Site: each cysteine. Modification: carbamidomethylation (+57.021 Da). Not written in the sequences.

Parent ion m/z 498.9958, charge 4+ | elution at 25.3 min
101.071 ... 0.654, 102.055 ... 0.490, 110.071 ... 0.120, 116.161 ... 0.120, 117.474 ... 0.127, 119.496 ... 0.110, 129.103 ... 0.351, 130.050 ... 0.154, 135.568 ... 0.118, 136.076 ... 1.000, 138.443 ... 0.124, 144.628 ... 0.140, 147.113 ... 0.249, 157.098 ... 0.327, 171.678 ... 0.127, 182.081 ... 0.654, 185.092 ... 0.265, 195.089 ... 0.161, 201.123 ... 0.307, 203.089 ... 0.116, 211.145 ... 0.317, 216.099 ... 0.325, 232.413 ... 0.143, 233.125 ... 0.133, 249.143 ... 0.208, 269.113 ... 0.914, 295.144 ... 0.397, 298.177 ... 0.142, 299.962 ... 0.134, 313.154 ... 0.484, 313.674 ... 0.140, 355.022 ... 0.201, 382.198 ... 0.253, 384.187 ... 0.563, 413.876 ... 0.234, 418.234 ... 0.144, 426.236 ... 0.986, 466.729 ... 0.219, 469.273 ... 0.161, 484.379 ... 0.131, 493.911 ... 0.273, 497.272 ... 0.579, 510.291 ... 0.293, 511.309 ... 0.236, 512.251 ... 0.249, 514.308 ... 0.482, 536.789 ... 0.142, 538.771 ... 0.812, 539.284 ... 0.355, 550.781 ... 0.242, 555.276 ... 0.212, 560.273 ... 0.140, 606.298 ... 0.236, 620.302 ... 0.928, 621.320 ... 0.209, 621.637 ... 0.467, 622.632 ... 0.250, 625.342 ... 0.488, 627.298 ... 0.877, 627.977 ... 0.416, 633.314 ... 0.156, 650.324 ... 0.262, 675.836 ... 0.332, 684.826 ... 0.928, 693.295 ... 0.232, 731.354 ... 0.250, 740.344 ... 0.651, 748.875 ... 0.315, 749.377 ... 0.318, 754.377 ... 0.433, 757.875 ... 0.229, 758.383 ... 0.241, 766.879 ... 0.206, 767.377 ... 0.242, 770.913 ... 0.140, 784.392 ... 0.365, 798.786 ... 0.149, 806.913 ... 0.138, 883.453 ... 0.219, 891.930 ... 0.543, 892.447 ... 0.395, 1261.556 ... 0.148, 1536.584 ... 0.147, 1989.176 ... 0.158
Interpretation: IPSQAQEYGHKEN[Deamidated]KISY (prob. 99%)
Mods: deamidation on N13; Mass error: -2.4 ppm; Protein match: Semenogelin-2 (SEMG2, Q02383); Protein's organism: Homo sapiens
Peak assignments: 182.08 is y1 +Y, 269.11 is y2 +S, 382.20 is y3 +I, 510.29 is y4 +K, 538.77 is y9(2+), 891.93 is y15(2+), 627.30 is y16(3+) +P, 211.15 is b2 +IP, 298.18 is b3 +S, 426.24 is b4 +Q, 497.27 is b5 +A, 625.34 is b6 +Q, 754.38 is b7 +E, 620.30 is b11(2+), 413.88 is b11(3+), 684.83 is b12(2+) +E, 740.34 is y12-NH3(2+), 675.84 is b12-H2O(2+), 157.10 is int PS-CO, 185.09 is int PS, 195.09 is int GH, 201.12 is int IS, 216.10 is int SQ, 384.19 is int PSQA, 101.07 is imm(Q), 102.06 is imm(E), 110.07 is imm(H), 136.08 is imm(Y)

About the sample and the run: In terms of species, the sample is from Homo sapiens. Fragmentation type: HCD.